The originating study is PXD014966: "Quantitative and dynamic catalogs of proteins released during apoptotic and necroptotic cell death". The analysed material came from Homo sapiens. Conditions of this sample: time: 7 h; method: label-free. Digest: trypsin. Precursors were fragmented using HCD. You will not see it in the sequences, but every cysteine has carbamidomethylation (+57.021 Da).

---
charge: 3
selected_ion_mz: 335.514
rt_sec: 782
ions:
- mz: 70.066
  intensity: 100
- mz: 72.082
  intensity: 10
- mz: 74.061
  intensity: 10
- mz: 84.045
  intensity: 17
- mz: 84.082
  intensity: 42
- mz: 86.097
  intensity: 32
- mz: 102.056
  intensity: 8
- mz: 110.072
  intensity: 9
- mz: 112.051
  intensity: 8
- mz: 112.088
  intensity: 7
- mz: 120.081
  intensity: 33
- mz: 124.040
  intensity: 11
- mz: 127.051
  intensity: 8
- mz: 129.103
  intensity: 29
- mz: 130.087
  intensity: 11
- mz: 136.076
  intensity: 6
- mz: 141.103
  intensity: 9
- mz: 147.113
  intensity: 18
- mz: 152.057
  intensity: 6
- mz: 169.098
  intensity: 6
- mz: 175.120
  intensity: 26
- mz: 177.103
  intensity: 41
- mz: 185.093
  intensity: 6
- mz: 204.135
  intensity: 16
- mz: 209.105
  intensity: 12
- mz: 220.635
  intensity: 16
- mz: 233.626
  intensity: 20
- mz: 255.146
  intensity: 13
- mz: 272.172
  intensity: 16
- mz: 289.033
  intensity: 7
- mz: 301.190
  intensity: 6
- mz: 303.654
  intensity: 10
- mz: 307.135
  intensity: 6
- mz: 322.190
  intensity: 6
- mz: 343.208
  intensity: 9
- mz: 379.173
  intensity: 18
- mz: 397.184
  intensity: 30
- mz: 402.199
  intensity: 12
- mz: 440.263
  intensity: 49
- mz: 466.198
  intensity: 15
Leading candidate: AHTSPAPAPR
Confidence: almost certain
Modified residues: none | Calculated mass: 1003.5199 Da | Matched intensity: 47% | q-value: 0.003 | Protein: Arf-GAP with Rho-GAP domain, ANK repeat and PH domain-containing protein 1 (ARAP1, Q96P48) | Stretches of unproven order: A1-H2, T3-S4, P5-A6
Peak labels: Imm-P (70.066), Imm-T (74.061), Imm-H (110.072), Imm-R-NH3 (112.088), internal PA-CO (141.103), internal PA (169.098), y1 (175.120), internal SP (185.093), b2 (209.105), y4 2+ (220.635), y2-NH3 (255.146), y2 (272.172), y3 (343.208), b4-H2O (379.173), b4 (397.184), y4 (440.263)